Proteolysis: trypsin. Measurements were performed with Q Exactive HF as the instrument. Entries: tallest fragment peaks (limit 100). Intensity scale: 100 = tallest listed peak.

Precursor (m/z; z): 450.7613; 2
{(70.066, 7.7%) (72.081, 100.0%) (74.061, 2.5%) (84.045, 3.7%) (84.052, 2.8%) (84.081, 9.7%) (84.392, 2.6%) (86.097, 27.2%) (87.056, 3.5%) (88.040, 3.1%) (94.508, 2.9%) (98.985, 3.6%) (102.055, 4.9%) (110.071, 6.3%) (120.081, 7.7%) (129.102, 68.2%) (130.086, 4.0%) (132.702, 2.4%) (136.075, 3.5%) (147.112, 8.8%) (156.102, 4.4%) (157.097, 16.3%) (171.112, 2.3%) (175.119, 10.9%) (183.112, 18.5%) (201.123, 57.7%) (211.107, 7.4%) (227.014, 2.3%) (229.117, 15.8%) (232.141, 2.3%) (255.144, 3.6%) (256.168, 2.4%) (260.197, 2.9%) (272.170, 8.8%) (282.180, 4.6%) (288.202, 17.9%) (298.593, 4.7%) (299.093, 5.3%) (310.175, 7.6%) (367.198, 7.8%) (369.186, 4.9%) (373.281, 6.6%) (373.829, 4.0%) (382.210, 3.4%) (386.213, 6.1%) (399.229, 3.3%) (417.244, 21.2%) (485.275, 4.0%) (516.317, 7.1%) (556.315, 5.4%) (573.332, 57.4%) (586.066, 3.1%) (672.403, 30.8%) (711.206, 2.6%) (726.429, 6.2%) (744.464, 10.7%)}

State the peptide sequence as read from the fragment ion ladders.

The precursor, m/z 450.7613 with charge state 2+, has neutral mass 899.508 Da.

Start at 19.018 (water plus a proton) and follow the y series from the C-terminus:
y1 175.119: +156.101 = R
y2 288.202: +113.083 = L/I
y3 417.244: +129.042 = E
y4 516.317: +99.073 = V
y5 573.332: +57.015 = G
y6 672.403: +99.071 = V
Interval from the last y ion to the full peptide (MH+): 228.11 = a gap, perhaps D + L/I, or E + V, or M + P

These steps get as far as <228.11>VGVELR, leaving the gaps open. L = Leu or Ile.

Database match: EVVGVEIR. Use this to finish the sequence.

228.11 Da is EV, whose residues add up to 228.111.
Peptide mass: 899.508 Da (calculated).

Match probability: 0.99
Peak labels:
  175.119 y1
  288.202 y2
  417.244 y3
  516.317 y4
  573.332 y5
  672.403 y6
  229.117 b2
  399.229 y3-H2O
  556.315 y5-NH3
  211.107 b2-H2O
  310.175 b3-H2O
  367.198 b4-H2O
  102.055 a1
  201.123 a2
  129.102 int. VG-CO
  157.097 int. VG
  72.081 imm(V)
  84.045 imm(E-H2O)
  86.097 imm(L/I)